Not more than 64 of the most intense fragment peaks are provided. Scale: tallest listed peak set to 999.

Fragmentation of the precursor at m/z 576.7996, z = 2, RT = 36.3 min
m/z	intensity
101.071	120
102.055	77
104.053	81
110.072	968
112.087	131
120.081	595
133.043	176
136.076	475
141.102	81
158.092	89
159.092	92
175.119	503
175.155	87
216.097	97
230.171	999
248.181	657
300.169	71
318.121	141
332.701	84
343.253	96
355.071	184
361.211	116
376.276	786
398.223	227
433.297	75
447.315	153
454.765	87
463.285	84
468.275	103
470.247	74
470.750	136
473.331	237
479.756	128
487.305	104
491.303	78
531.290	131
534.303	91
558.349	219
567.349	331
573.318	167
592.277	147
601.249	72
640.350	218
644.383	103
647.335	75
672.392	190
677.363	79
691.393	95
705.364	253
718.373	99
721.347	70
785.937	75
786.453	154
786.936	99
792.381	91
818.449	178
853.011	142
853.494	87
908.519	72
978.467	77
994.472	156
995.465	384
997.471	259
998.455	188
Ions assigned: {"175.119": "y1", "721.347": "y5", "792.381": "y6", "361.211": "b1", "592.277": "b3", "705.364": "b4", "818.449": "b5", "978.467": "b6", "158.092": "y1-NH3", "318.121": "y2-NH3", "677.363": "a4", "104.053": "immonium M", "112.087": "immonium R-NH3", "133.043": "immonium C(cam)", "230.171": "whole tag"}
ID: [TMT6plex]-MAC[Carbamidomethyl]LLC[Carbamidomethyl]R, probability 0.90
PTMs: a TMT 6/10/11-plex tag on the N-terminus, carbamidomethylation on C3 and carbamidomethylation on C6; Precursor mass error: +2.6 ppm; Intensity explained: 25%; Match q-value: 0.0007; Organism: Rattus norvegicus; Precursor neutral mass: 1151.585 Da; Order not fixed by the main ion series: none

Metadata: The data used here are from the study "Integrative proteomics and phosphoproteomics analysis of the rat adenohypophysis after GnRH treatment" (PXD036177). Sample from Rattus norvegicus. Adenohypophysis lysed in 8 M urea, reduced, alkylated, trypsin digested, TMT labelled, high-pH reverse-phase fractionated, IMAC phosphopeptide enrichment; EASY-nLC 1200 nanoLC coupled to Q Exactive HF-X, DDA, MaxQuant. Sample details: material: adenohypophysis; multiplexed conditions: negative control and GnRH (gonadorelin) treated. Proteolysis was carried out with trypsin. MS/MS fragmentation: HCD.